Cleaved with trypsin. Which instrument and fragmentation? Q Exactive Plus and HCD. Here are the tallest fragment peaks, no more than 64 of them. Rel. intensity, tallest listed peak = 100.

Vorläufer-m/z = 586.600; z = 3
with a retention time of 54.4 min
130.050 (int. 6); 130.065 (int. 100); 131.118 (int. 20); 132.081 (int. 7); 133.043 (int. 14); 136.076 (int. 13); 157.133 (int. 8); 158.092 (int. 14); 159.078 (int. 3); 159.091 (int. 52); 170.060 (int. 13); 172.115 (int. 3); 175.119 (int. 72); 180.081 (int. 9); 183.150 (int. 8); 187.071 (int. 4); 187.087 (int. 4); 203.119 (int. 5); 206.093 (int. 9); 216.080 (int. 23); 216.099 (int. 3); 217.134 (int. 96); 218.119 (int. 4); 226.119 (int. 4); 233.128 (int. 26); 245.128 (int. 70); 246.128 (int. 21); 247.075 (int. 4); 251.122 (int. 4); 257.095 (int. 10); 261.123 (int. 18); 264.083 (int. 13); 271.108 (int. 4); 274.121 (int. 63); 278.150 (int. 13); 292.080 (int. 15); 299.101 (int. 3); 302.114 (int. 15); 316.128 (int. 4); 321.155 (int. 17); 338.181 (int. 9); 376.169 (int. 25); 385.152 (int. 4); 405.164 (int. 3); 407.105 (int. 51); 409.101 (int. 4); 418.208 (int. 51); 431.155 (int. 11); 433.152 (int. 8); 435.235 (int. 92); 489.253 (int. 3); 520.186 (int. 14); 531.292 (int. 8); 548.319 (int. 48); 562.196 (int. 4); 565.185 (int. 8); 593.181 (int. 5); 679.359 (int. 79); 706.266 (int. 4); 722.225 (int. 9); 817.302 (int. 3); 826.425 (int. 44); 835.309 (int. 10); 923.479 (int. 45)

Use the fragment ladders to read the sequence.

For precursor m/z 586.600 and charge 3+: neutral mass 1756.778 Da.

y ions, from the C-terminus, starting at water plus a proton (19.018):
y1 175.119: +156.101 = R
y2 338.181: +163.062 = Y
y3 435.235: +97.054 = P
y4 548.319: +113.084 = L/I
y5 679.359: +131.040 = M
y6 826.425: +147.066 = F
y7 923.479: +97.054 = P
How far from the last y ion to MH+? 834.31 = a stretch of undetermined residues

b ladder as read from the N-terminus, with a proton (1.007) as the base:
b2 274.121: +273.114 = maybe C(+57.02) + L/I, or S + W; order not shown
b3 405.164: +131.043 = M
b4 520.186: +115.022 = D
b5 706.266: +186.080 = W
b6 835.309: +129.043 = E

What the steps support is <273.114>MDWEPFMLPYR; they leave the rest open. Read L as L or I.

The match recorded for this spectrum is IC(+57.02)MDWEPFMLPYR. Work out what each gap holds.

The gap of 273.114 is IC(+57.02), calculated 273.115.
Total: 1756.778 Da calculated, 1756.778 Da from the precursor.

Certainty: 0.99
Marked peaks: 217.13 [PF-CO internal] | 435.24 [y3] | 679.36 [y5] | 175.12 [y1] | 245.13 [PF internal] | 274.12 [b2] | 159.09 [immonium W] | 407.11 [C(+57.02)MD internal] | 418.21 [y3-NH3] | 548.32 [y4] | 923.48 [y7] | 826.43 [y6] | 233.13 [PY-CO internal] | 376.17 [PFM internal] | 246.13 [a2] | 261.12 [PY internal] | 321.16 [y2-NH3] | 292.08 [C(+57.02)M internal] | 302.11 [DW internal] | 158.09 [y1-NH3] | 133.04 [immonium C(cam)] | 520.19 [b4] | 136.08 [immonium Y] | 264.08 [C(+57.02)M-CO internal] | 431.16 [DWE internal] | 835.31 [b6] | 338.18 [y2] | 531.29 [y4-NH3] | 433.15 [MDW internal] | 593.18 [C(+57.02)MDW internal] | 247.08 [MD internal] | 562.20 [MDWE internal] | 316.13 [WE internal] | 218.12 [y3 2+] | 706.27 [b5] | 817.30 [b6-H2O] | 489.25 [PFML internal] | 405.16 [b3]